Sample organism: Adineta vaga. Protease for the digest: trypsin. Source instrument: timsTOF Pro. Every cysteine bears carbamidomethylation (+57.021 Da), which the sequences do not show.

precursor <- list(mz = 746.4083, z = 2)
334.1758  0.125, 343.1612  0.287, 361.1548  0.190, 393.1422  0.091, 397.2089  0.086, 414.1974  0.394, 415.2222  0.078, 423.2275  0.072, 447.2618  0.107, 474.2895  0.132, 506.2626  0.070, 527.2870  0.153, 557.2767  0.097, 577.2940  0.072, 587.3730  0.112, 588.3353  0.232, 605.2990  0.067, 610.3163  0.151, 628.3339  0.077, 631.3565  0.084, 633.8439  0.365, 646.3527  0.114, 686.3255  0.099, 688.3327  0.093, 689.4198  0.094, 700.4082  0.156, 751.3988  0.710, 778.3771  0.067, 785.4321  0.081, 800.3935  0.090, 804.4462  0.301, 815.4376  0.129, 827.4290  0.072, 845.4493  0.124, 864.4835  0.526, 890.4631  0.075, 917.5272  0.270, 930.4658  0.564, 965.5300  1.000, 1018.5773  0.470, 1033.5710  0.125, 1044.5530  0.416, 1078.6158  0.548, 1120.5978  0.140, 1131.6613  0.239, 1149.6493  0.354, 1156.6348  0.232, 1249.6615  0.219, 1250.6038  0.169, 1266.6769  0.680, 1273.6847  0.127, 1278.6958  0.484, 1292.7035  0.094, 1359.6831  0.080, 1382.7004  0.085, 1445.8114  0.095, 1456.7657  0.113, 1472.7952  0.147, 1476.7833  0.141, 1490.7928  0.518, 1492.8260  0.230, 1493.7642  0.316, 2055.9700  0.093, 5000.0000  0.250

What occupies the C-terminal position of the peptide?
Lysine, i.e. K.

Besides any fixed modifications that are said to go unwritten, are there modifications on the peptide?
No reportable modification.

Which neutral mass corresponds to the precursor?
1490.802 Da, from (m/z − 1.00728) × 2.

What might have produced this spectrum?
NVEALTLYNDVLK - near certain, 99%

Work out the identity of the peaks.
  343.1612 b3
  393.1422 int. YND
  414.1974 b4
  415.2222 int. EALT
  474.2895 y4
  527.2870 b5
  588.3353 y5
  610.3163 b6-H2O
  628.3339 b6
  751.3988 y6
  864.4835 y7
  965.5300 y8
  1078.6158 y9
  1149.6493 y10
  1278.6958 y11

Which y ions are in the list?
y4, y5, y6, y7, y8, y9, y10 and y11.

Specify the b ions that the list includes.
b3, b4, b5 and b6.